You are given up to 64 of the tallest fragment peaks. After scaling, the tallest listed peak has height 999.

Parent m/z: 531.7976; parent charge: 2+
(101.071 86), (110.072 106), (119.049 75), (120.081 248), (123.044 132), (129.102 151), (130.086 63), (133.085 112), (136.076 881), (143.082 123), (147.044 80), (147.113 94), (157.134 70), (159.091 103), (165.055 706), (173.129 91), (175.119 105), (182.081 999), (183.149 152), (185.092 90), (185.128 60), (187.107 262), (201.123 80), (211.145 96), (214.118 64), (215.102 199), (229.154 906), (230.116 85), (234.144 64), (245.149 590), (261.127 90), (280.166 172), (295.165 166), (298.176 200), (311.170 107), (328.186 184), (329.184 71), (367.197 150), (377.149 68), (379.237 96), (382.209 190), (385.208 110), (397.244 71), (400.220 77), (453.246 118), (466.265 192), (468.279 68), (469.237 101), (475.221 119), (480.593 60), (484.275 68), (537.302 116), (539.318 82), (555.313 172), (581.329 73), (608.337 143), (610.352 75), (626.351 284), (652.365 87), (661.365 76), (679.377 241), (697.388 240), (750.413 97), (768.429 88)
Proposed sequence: SPISVAAAAIY, probability 99%
Elemental formula: C49H79N11O15; Calculated monoisotopic mass: 1061.5757 Da; Bond coverage: 9 of 10; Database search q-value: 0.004; Protein match: Transcription initiation factor IIB (TfIIB, P29052); Residues: 248-258; Species: Drosophila melanogaster; Neutral mass: 1061.581 Da; Termini: one end was not made by the enzyme
Fragment matches: 182.081 y1; 295.165 y2; 185.092 b2; 298.176 b3; 385.208 b4; 484.275 b5; 555.313 b6; 626.351 b7; 697.388 b8; 768.429 b9; 280.166 b3-H2O; 367.197 b4-H2O; 466.265 b5-H2O; 537.302 b6-H2O; 608.337 b7-H2O; 679.377 b8-H2O; 750.413 b9-H2O; 214.118 int. AAA; 329.184 int. SVAA; 397.244 int. PISV; 468.279 int. PISVA; 539.318 int. PISVAA; 136.076 imm. Y

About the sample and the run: Species sampled: Drosophila melanogaster. Proteolytic enzyme: trypsin. MS2 spectra: HCD, acquired on Q Exactive.